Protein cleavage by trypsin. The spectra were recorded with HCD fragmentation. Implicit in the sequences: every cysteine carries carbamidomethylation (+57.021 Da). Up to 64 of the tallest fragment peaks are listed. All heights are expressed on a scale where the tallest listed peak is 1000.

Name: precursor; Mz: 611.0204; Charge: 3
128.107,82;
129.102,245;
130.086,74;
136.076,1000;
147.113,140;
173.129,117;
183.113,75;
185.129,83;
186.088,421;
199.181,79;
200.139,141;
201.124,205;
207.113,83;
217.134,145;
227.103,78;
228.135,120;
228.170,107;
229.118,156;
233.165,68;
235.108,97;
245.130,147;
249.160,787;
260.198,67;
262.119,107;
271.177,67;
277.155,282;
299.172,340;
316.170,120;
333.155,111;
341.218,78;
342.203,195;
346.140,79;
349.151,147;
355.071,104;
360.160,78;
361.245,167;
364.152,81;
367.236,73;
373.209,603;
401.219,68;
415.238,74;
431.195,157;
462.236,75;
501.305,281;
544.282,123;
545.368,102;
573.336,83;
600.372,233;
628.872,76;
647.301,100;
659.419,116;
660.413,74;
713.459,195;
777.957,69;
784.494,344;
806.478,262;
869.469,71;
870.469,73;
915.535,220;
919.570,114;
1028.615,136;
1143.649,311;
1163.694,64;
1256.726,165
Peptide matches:
1. LYANLLDLMAIVKPEK (99%)
Monoisotopic mass: 1830.0325 Da | Precursor mass error: +3.8 ppm | Explained intensity: 75% | Bond coverage: 12 of 15 | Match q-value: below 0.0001 | Residues whose order the peaks leave open: L1-Y2, A3-N4, P14-E15
Assigned peaks: y1 +K 147.113; y3 +PE 373.209; y4 +K 501.305; y5 +V 600.372; y6 +I 713.459; y7 +A 784.494; y8 +M 915.535; y9 +L 1028.615; y10 +D 1143.649; y11 +L 1256.726; y11²⁺ 628.872; y14²⁺ +ANL 777.957; b2 +LY 277.155; b4 +AN 462.236; y1-H2O 129.102; y1-NH3 130.086; a2 249.160; AI internal 185.129; AN internal 186.088; NL-CO internal 200.139; LD-CO internal 201.124; YA-CO internal 207.113; PE internal 227.103; NL internal 228.135; VK internal 228.170; LD internal 229.118; YA internal 235.108; LM internal 245.130; ANL internal 299.172; LMA internal 316.170; NLL internal 341.218; LLD internal 342.203; YAN internal 349.151; DLM internal 360.160; MAIV internal 415.238; DLMA internal 431.195; imm Y 136.076